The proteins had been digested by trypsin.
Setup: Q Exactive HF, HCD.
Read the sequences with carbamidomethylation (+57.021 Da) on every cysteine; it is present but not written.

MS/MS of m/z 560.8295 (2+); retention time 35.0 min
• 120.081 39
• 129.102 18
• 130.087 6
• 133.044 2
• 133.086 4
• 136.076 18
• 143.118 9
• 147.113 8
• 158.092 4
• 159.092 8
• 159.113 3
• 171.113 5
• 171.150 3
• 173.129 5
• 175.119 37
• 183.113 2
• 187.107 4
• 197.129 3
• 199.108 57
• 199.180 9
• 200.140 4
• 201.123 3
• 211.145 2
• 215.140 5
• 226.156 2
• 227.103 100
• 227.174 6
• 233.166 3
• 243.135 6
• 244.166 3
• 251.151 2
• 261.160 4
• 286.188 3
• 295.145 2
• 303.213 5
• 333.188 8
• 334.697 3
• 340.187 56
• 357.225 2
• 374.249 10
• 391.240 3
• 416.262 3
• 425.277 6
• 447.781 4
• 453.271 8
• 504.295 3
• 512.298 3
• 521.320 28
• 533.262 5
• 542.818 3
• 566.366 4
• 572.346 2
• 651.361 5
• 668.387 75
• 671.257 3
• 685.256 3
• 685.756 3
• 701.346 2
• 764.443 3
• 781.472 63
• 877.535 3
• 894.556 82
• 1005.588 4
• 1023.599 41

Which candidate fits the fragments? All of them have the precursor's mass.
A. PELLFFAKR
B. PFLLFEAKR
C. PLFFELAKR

Pick A, PELLFFAKR.

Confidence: high
Annotation: y1 +R (175.119), y2 +K (303.213), y3 +A (374.249), y4 +F (521.320), y4(2+) (261.160), y5 +F (668.387), y5(2+) (334.697), y6 +L (781.472), y6(2+) (391.240), y7 +L (894.556), y7(2+) (447.781), y8 +E (1023.599), y8(2+) (512.298), b2 +PE (227.103), b3 +L (340.187), b4 +L (453.271), y1-NH3 (158.092), y2-NH3 (286.188), y3-NH3 (357.225), y4-NH3 (504.295), y5-NH3 (651.361), y6-NH3 (764.443), y7-NH3 (877.535), y8-H2O (1005.588), a2 (199.108), a4 (425.277), internal-LL-CO (199.180), internal-AK (200.140), internal-EL-CO (215.140), internal-LL (227.174), internal-EL (243.135), internal-FF (295.145), Imm-F (120.081)